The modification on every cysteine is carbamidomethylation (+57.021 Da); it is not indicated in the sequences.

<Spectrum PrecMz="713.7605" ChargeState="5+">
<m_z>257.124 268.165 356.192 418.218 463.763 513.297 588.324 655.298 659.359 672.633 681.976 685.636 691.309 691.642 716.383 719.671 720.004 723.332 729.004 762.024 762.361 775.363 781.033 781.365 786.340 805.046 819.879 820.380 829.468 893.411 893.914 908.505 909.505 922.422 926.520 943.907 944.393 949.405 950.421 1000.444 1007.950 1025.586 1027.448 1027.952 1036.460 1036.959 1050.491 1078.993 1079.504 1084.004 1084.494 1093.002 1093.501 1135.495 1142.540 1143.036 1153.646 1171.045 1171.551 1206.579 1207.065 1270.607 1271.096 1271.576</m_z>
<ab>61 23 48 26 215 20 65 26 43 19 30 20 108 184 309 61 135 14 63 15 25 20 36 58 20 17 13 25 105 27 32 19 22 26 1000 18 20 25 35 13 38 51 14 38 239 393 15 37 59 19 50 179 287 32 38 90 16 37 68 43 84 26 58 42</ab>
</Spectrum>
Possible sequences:
#1 K[Acetyl]GGSMHM[Oxidation]YSVKNNFFGGNGIVGAQVPIGAGLGWR (40%)
#2 K[Acetyl]GGSM[Oxidation]HMYSVKNNFFGGNGIVGAQVPIGAGLGWR (35%)
#3 KGGSMHM[Oxidation]YSVK[Acetyl]NNFFGGNGIVGAQVPIGAGLGWR (15%)
#4 [Acetyl]-KGGSMHM[Oxidation]YSVKNNFFGGNGIVGAQVPIGAGLGWR (5%)
Neutral mass: 3563.766 Da
Explained peaks (first sequence): int. GAQ at 257.124 | int. PIG at 268.165 | int. VGAQ at 356.192 | y3 at 418.218 | y9 2+ at 463.763 | y10 2+ at 513.297 | y5 at 588.324 | y6 at 659.359 | b19 3+ at 691.309 | b19 3+ iso1 at 691.642 | y7 at 716.383 | b7-CH4SO at 723.332 | b20 3+ at 729.004 | b21 3+ at 762.024 | b21 3+ iso1 at 762.361 | b22 3+ at 781.033 | b22 3+ iso1 at 781.365 | b14 2+ at 820.380 | y8 at 829.468 | b15 2+ at 893.914 | y9-NH3 at 909.505 | b16 2+ at 922.422 | y9 at 926.520 | b18 2+ at 1007.950 | y10 at 1025.586 | b19-H2O 2+ at 1027.448 | b19-NH3 2+ at 1027.952 | b19 2+ at 1036.460 | b19 2+ iso1 at 1036.959 | b20-H2O 2+ at 1084.004 | b20-NH3 2+ at 1084.494 | b20 2+ at 1093.002 | b20 2+ iso1 at 1093.501 | b21 2+ at 1142.540 | b21 2+ iso1 at 1143.036 | y11 at 1153.646 | b22 2+ at 1171.045 | b22 2+ iso1 at 1171.551 | b23 2+ at 1206.579 | b23 2+ iso1 at 1207.065 | b24 2+ at 1270.607 | b24 2+ iso1 at 1271.096

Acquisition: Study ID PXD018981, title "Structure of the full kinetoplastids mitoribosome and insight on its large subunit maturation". Species listed for the study: Leishmania tarentolae and Trypanosoma cruzi cruzi. Acquired on Q Exactive.